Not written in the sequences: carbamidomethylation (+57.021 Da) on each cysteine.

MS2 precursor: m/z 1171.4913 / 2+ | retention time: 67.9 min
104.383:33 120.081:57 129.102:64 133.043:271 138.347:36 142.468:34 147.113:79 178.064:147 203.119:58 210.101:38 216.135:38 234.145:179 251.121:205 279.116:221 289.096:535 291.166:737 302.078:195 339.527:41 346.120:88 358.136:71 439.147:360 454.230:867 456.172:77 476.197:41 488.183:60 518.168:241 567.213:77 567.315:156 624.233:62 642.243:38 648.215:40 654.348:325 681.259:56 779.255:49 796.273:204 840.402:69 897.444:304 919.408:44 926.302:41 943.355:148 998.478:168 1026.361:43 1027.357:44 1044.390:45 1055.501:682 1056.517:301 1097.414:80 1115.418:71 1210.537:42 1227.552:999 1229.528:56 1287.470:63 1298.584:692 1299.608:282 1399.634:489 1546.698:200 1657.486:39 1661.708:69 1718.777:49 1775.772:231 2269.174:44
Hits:
1. FMCQGGDFTAGN(deam)GTGGESIYGSK - 95%
Modified residues: deamidation on N12 | Precursor error: +2.3 ppm | Intensity explained: 83% | Bonds covered: 19 of 22 | Observed mass: 2340.968 Da | Order not fixed by the main ion series: F1-M2, G11-N12, G16-E17
Assigned peaks: 1227.552 -> y13, 454.230 -> y4, 291.166 -> y3, 1298.584 -> y14, 1055.501 -> y11, 289.096 -> internal CQ, 1399.634 -> y15, 439.147 -> b3, 654.348 -> y6, 897.444 -> y9, 133.043 -> imm(C(cam)), 1775.772 -> y19, 279.116 -> b2, 251.121 -> a2, 796.273 -> b7, 1546.698 -> y16, 234.145 -> y2, 998.478 -> y10, 567.315 -> y5, 943.355 -> b8, 346.120 -> internal CQG, 1097.414 -> b10-H2O, 147.113 -> y1, 567.213 -> b4, 1115.418 -> b10, 358.136 -> internal QGGD, 840.402 -> y8, 1661.708 -> y17, 129.102 -> y1-H2O, 1287.470 -> b12, 624.233 -> b5, 120.081 -> imm(F), 681.259 -> b6, 1718.777 -> y18, 779.255 -> b7-NH3, 1044.390 -> b9, 1027.357 -> b9-NH3, 1210.537 -> y13-NH3, 926.302 -> b8-NH3, 216.135 -> y2-H2O

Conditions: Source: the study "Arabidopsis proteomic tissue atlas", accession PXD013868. Sample: Arabidopsis thaliana. Atlas of the proteome and phosphoproteome of 30 tissues of Arabidopsis thaliana Col-0, with protein complex profiling by size-exclusion chromatography in leaf, flower and root, and a seed protein chase experiment with cycloheximide or MG132 over 8 to 24 h. Each sample was deeply fractionated offline, so runs are fractions of samples. The sample: strain: Columbia-0; genotype: wild type. The proteins underwent trypsin digestion. Acquisition details: instrument Q Exactive HF, fragmentation HCD.